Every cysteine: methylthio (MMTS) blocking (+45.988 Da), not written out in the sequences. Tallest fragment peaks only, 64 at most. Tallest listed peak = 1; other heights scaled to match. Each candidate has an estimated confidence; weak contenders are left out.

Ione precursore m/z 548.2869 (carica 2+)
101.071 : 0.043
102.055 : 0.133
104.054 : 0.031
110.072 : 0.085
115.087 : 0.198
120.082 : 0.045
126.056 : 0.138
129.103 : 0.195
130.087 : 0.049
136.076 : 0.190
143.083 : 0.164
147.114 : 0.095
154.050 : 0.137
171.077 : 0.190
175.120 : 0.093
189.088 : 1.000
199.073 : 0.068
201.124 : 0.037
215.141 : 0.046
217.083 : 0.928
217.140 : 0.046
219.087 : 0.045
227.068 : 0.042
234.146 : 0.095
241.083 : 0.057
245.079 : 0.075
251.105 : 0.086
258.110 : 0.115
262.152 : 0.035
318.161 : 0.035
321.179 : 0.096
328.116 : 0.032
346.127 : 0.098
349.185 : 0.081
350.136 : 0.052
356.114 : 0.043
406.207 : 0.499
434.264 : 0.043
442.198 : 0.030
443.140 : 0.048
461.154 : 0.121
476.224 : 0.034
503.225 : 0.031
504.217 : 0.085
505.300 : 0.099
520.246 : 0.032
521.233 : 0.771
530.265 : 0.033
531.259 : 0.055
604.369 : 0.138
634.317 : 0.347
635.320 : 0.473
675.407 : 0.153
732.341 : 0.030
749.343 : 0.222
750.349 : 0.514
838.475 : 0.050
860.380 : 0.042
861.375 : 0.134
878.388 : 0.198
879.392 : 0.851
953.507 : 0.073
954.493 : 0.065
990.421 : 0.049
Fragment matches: y1 (147.114); y2 (234.146); y3 (321.179); y4 (434.264); y5 (505.300); y6 (604.369); y7 (675.407); y8 (838.475); y9 (953.507); b2 (143.083); b3 (258.110); y1-H2O (129.103); y1-NH3 (130.087); a2 (115.087); immonium Y (136.076)
Ranking: {"AADYAVAISSK": 0.99}
Molecular formula: C48H78N12O17
Calculated mass: 1094.5608 Da
Intensity explained: 17%
Protein match: Exocyst complex component SEC6 (SEC6, P32844)

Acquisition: organism=Saccharomyces cerevisiae. The study screens AMPylated (and phosphorylated) proteins in yeast mitochondria from wild-type cells and cells lacking the SelO-family AMPylase Fmp40. Percoll-purified mitochondria from both strains were analysed label-free, alongside Trx3-myc pull-downs from both backgrounds. A role for Atp16 serine 29 modification in ATP synthase coupling was then tested with point mutants. The sample: material: mitochondria; method: Orbitrap Exploris 480, DDA positive mode. Enzyme: trypsin.